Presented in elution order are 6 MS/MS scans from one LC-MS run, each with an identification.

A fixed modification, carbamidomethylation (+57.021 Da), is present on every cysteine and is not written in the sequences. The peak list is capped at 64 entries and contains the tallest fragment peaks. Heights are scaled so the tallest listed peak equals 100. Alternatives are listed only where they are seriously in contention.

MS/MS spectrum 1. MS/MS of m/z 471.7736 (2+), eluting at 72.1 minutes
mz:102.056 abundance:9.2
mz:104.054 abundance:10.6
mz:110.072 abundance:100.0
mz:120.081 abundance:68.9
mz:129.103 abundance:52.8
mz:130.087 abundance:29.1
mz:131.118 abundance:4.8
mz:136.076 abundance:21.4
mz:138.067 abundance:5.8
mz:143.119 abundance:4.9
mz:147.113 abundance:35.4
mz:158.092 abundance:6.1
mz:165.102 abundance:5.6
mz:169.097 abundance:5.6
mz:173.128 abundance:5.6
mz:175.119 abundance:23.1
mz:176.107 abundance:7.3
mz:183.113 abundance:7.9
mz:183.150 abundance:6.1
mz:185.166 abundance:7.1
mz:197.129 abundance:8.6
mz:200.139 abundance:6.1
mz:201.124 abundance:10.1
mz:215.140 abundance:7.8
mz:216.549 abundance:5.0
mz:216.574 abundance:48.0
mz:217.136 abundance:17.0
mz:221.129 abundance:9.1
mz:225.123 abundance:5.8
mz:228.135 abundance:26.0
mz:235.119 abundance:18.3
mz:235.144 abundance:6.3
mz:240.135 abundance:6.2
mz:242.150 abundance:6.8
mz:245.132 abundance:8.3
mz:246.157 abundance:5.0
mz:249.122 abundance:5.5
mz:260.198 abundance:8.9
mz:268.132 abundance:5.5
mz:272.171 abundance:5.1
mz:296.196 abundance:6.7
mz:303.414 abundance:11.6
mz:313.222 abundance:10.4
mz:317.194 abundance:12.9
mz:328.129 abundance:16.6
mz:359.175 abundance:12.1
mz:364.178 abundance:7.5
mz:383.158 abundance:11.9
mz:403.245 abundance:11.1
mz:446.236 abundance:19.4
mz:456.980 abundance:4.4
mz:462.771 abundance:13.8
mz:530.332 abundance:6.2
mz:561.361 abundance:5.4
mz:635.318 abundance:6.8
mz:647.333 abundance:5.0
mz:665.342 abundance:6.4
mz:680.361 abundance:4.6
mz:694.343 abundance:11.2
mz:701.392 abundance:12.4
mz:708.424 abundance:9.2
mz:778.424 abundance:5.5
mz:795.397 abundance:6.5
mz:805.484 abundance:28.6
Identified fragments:
110.07: Imm-H
120.08: Imm-F
129.10: y1-H2O
130.09: y1-NH3
147.11: y1
235.12: b2
260.20: y2
364.18: b3-H2O
403.25: y7^2
462.77: parent-H2O^2
561.36: y5
665.34: b6-H2O
708.42: y6
778.42: b7-H2O
805.48: y7
Possible peptides:
#1 HPFLTSLK: 0.99
Elemental formula: C45H71N11O11; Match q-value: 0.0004

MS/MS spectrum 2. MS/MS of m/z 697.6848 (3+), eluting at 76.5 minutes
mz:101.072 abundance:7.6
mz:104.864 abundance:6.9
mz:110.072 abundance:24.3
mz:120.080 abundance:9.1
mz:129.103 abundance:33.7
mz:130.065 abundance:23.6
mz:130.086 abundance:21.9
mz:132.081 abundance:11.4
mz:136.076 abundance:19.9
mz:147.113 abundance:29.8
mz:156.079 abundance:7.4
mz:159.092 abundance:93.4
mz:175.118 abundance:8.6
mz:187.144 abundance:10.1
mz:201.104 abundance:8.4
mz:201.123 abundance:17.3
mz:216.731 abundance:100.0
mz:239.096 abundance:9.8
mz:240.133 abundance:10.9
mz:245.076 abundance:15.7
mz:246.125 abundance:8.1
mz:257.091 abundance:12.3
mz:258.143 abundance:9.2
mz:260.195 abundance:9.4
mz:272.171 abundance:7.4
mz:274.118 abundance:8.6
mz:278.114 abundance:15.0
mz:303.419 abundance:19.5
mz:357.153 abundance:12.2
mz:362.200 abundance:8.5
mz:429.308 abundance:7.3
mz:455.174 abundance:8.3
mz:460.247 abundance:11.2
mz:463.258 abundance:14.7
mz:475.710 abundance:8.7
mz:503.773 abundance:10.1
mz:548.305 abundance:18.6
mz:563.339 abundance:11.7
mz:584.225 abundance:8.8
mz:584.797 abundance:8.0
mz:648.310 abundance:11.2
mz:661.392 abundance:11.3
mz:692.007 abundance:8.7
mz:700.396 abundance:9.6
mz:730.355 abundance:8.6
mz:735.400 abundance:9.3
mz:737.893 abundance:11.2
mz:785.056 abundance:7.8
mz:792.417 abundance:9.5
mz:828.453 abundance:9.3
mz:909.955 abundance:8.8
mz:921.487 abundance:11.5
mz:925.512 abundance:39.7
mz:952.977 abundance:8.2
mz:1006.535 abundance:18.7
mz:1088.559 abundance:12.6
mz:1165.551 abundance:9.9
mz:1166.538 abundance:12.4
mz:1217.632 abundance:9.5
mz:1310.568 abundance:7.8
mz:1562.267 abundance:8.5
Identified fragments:
110.07: Imm-H
129.10: y1-H2O
130.09: y1-NH3
136.08: Imm-Y
147.11: y1
159.09: Imm-W
240.13: EK-H2O internal
246.13: a2
258.14: EK internal
260.20: y2
274.12: b2
357.15: b3-H2O
463.26: y9^2
563.34: y5
692.01: parent-NH3^3
700.40: y6
737.89: y13^2
828.45: y8
925.51: y9
952.98: y17^2
1088.56: y10
1166.54: b9
1217.63: y11
Possible peptides:
#1 WSTLEEKEYPGAHTTTIK: 0.99
Elemental formula: C94H143N23O31; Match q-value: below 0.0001

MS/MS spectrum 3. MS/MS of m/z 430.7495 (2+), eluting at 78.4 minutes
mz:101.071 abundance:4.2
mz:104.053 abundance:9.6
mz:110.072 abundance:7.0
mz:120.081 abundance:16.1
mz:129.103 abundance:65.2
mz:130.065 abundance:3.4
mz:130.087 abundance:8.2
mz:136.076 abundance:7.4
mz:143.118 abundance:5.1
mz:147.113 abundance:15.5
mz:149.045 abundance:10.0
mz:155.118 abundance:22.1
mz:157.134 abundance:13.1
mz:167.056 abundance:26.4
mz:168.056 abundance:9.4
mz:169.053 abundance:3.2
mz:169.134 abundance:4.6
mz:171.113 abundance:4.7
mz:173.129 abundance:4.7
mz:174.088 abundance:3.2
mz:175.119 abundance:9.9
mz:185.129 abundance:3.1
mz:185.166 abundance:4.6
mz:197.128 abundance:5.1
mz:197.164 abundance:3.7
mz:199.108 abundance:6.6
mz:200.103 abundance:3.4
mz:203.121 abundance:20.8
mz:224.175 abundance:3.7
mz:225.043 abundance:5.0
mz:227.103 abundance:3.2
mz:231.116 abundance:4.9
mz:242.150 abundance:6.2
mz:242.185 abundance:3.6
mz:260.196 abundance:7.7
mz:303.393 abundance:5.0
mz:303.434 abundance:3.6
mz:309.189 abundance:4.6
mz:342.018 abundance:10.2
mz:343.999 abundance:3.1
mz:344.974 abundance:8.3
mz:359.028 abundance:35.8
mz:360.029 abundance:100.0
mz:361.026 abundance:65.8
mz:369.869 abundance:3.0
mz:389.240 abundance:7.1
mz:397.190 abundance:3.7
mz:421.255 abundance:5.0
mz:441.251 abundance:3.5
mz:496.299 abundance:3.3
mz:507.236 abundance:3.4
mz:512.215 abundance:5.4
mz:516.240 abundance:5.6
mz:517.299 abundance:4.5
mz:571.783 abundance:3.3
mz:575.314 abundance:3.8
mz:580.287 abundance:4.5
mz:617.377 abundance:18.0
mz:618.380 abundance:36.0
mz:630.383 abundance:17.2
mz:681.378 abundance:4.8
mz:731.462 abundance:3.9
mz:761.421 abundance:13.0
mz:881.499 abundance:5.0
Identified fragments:
101.07: Imm-Q
104.05: Imm-M
129.10: y1-H2O
130.09: y1-NH3
147.11: y1
203.12: a2
231.12: b2
389.24: y3
517.30: y4
630.38: y5
761.42: y6
Possible peptides:
#1 VMLQLEK: 0.85
Elemental formula: C38H69N9O11S; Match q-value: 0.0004

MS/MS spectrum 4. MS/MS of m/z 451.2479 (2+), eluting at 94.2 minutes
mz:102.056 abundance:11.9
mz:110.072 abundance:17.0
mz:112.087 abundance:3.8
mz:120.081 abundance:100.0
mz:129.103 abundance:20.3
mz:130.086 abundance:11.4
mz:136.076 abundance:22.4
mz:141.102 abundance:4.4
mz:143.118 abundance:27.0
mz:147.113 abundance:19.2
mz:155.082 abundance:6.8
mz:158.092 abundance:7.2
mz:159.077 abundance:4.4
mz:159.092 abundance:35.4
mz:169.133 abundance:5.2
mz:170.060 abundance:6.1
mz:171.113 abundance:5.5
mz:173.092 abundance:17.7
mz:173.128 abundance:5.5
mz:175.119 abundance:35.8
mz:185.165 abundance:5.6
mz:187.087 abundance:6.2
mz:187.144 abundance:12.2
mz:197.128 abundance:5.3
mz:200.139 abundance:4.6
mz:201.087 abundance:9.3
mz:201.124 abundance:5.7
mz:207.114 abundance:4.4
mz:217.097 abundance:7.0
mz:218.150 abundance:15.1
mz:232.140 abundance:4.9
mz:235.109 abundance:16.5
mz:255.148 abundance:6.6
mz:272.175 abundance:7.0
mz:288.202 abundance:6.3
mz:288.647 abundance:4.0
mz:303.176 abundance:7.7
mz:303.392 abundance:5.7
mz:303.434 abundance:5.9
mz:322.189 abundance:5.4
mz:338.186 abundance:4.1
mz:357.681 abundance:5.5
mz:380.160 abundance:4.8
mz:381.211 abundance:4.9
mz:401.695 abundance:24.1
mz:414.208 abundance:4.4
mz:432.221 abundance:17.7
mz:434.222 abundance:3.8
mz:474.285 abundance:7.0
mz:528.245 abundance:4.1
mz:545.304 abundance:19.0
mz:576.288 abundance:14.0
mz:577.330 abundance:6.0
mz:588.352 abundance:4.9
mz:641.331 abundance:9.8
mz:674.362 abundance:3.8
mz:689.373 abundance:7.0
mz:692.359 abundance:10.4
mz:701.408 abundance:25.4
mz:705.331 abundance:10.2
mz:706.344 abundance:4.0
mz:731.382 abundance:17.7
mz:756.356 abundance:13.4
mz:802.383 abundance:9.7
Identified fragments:
102.06: Imm-E
112.09: Imm-R-NH3
143.12: a2
158.09: y1-NH3
159.09: Imm-W
171.11: b2
175.12: y1
232.14: y2
303.18: y3
357.68: y6-NH3^2
414.21: y4-H2O
432.22: y4
545.30: y5
731.38: y6
Possible peptides:
#1 GIWLEAGR: 0.99
Elemental formula: C41H64N12O11; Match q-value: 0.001

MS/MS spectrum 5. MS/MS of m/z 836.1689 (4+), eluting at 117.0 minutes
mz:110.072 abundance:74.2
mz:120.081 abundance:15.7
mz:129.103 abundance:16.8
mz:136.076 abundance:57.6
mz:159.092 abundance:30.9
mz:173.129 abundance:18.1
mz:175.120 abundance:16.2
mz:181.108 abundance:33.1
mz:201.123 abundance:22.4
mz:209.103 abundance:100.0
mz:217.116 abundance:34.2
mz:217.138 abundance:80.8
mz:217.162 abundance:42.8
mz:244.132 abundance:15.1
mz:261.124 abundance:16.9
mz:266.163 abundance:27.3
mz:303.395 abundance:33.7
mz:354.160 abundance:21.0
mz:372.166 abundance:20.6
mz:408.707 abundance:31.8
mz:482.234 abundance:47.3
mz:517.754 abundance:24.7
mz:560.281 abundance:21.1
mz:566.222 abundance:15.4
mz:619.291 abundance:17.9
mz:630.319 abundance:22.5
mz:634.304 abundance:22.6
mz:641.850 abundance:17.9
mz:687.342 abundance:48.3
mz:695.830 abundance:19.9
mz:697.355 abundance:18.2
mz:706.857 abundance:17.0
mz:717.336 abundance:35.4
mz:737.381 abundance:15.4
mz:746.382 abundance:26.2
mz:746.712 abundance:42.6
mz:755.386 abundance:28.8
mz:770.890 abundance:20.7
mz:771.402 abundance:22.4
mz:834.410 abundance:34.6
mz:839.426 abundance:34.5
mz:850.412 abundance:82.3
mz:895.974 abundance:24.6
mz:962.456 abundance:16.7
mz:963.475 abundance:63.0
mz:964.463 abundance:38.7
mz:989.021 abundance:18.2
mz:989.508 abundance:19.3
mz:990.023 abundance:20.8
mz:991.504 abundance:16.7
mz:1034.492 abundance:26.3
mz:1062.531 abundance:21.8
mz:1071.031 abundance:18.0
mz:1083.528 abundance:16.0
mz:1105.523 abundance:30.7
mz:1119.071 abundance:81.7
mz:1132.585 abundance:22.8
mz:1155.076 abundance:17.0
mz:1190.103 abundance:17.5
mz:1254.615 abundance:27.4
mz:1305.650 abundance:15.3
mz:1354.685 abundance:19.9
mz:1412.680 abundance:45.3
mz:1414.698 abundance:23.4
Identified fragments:
110.07: Imm-H
136.08: Imm-Y
159.09: Imm-W
173.13: VT-CO internal
175.12: y1
181.11: a2
201.12: VT internal
209.10: b2
261.12: PY internal
266.16: HK internal
354.16: b3-H2O
372.17: b3
408.71: b7-H2O^2
482.23: b8^2
517.75: b9^2
630.32: y6
634.30: b5
687.34: y7
706.86: y13^2
717.34: b6-H2O
746.38: y19^3
746.71: y19^3+i
770.89: y14^2
834.41: b7
839.43: y15^2
850.41: y8
895.97: y16^2
963.48: b8
989.02: y17^2
1034.49: b9
1083.53: y10-NH3
1105.52: b10
1119.07: y19^2
1190.10: b20^2
1254.62: y22^2
1354.69: y24^2
1412.68: y13
Possible peptides:
#1 HAYYVTVEAAPYWLHKPQSHLYGPGETAR: 0.99
Elemental formula: C156H221N41O42; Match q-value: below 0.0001

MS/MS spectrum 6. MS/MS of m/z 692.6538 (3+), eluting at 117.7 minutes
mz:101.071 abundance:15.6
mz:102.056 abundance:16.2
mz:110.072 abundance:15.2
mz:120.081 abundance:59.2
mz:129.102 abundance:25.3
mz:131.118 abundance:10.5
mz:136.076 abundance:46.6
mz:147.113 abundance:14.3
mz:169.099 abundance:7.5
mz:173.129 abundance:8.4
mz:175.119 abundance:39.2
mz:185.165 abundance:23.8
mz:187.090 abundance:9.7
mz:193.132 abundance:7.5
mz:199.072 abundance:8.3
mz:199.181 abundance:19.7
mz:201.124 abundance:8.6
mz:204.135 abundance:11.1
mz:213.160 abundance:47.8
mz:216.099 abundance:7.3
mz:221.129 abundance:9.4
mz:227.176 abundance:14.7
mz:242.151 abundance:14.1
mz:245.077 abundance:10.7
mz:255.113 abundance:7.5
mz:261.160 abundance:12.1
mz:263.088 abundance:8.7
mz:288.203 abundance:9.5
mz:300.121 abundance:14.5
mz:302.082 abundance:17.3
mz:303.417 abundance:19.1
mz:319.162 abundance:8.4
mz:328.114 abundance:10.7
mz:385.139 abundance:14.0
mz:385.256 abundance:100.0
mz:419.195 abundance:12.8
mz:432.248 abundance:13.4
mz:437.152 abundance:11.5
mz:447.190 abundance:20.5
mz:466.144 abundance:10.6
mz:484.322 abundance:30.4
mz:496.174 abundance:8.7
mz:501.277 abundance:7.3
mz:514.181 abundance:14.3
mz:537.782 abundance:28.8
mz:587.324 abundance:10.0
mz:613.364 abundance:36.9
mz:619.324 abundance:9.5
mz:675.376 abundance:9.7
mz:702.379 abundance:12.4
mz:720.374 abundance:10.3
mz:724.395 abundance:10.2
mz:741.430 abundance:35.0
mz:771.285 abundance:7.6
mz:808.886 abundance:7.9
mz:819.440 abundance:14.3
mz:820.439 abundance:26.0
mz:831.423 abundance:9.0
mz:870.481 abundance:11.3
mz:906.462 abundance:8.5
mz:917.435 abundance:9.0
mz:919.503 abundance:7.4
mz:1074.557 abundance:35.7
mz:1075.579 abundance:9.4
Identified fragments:
101.07: Imm-Q
102.06: a1
120.08: Imm-F
175.12: y1
193.13: y3^2
199.07: b2-H2O
288.20: y2
300.12: b3-H2O
328.11: PDD internal
385.14: GPDD internal
385.26: y3
447.19: b4-H2O
484.32: y4
613.36: y5
724.40: y6-NH3
741.43: y6
870.48: y7
Possible peptides:
#1 ESTFLDEGPDDEQEVPLR: 0.90
Elemental formula: C88H134N22O36; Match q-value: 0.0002

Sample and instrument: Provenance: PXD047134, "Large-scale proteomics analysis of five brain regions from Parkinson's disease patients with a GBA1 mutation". The sample analysed here came from Homo sapiens. Sample details: material: brain tissue; clinical group: idiopathic Parkinson's disease. Digestion protease: trypsin. MS2 spectra: HCD, acquired on Q Exactive HF.